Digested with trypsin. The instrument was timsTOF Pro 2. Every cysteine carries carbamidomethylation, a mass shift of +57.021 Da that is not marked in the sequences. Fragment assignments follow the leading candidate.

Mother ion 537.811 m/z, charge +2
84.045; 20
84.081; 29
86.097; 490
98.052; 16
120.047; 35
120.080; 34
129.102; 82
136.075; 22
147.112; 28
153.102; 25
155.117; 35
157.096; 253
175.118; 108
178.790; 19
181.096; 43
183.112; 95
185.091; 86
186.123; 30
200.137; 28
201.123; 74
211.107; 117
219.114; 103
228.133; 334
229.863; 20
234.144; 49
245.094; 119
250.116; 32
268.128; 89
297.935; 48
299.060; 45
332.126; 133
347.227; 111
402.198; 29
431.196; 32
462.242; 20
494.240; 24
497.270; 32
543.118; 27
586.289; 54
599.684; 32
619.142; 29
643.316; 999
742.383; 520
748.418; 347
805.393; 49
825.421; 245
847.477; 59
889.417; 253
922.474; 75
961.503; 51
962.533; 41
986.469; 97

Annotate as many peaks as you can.
y1 +K = 147.112, y2 +S = 234.144, y3 +L = 347.227, y7 = 748.418, y8 +V = 847.477, b2 +LN = 228.133, y1-18 = 129.102, b2-17 = 211.107, a2 = 200.137, internal VSNT = 402.198, imm. K-17 = 84.081, imm. L/I = 86.097

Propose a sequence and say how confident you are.
LNVSNTVLSK [near certain]

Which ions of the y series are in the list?
y1, y2, y3, y7 and y8.

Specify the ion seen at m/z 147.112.
What appears at m/z 147.112 is y1, namely the last residue (K), charge 1+.

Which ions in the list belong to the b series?
b2.